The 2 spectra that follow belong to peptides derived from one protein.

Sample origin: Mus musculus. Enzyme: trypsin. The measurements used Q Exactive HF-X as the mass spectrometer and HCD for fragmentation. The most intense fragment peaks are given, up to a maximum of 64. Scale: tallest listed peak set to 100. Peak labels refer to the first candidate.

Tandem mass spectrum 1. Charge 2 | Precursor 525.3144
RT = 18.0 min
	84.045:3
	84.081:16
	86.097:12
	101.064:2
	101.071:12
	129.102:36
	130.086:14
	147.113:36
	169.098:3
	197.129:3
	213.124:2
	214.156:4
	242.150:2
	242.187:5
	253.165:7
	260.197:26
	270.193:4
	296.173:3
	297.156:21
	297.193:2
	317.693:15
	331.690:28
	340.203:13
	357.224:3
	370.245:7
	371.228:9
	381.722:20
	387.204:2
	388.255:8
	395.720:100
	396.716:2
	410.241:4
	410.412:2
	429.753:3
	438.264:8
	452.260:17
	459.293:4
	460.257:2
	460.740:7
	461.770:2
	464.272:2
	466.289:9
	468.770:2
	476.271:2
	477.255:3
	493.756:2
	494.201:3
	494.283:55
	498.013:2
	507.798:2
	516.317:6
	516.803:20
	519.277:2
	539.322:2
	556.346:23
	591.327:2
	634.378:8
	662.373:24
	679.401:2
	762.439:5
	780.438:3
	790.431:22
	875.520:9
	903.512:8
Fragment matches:
147.113	y1
260.197	y2
388.255	y3
459.293	y4
556.346	y5
780.438	y7
468.770	y8²⁺
270.193	b2
357.224	b3
494.283	b4
296.173	b5²⁺
662.373	b6
331.690	b6²⁺
790.431	b7
395.720	b7²⁺
903.512	b8
452.260	b8²⁺
129.102	y1-H2O
130.086	y1-NH3
242.187	y2-H2O
370.245	y3-H2O
371.228	y3-NH3
539.322	y5-NH3
460.257	y8-NH3²⁺
253.165	b2-NH3
476.271	b4-H2O
477.255	b4-NH3
387.204	b7-NH3²⁺
466.289	a4
634.378	a6
762.439	a7
875.520	a8
516.803	precursor-NH3²⁺
169.098	int PA
214.156	int QL-CO
242.150	int QL
297.156	int PAQ
410.241	int PAQL
84.045	immonium Q-NH3
84.081	immonium K-NH3
86.097	immonium L/I
101.071	immonium Q
Peptide matches: {"LRSHPAQLK": "99%"}

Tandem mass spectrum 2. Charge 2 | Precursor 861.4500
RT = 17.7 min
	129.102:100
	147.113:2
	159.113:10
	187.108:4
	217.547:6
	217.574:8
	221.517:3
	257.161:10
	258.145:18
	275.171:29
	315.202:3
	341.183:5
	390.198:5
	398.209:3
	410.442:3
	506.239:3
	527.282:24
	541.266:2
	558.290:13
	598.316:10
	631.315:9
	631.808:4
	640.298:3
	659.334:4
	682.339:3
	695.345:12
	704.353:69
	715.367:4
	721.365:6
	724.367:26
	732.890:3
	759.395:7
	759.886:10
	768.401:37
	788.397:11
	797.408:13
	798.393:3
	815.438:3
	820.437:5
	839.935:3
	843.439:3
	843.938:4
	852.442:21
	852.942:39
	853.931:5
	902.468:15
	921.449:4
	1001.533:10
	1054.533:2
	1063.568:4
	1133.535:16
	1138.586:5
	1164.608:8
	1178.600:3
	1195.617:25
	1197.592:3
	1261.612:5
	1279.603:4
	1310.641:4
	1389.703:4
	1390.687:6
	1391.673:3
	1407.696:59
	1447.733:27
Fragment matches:
147.113	y1
275.171	y2
390.198	y3
558.290	y5
659.334	y6
815.438	y7
902.468	y8
1001.533	y9
1138.586	y10
1195.617	y11
598.316	y11²⁺
1310.641	y12
1407.696	y13
704.353	y13²⁺
768.401	y14²⁺
187.108	b2
315.202	b3
527.282	b5
721.365	b7
820.437	b8
1063.568	b10
1164.608	b11
1447.733	b14
724.367	b14²⁺
788.397	b15²⁺
129.102	y1-H2O
257.161	y2-H2O
258.145	y2-NH3
541.266	y5-NH3
1178.600	y11-NH3
1389.703	y13-H2O
1390.687	y13-NH3
695.345	y13-H2O²⁺
759.395	y14-H2O²⁺
759.886	y14-NH3²⁺
715.367	b14-H2O²⁺
159.113	a2
852.442	precursor-H2O²⁺
852.942	precursor-NH3²⁺
341.183	int KPD
506.239	int PDGHV
Peptide matches: {"SVKPDGHVSRTPADQK": "99%"}

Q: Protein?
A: E3 ubiquitin-protein ligase MYCBP2 (Mycbp2, Q7TPH6).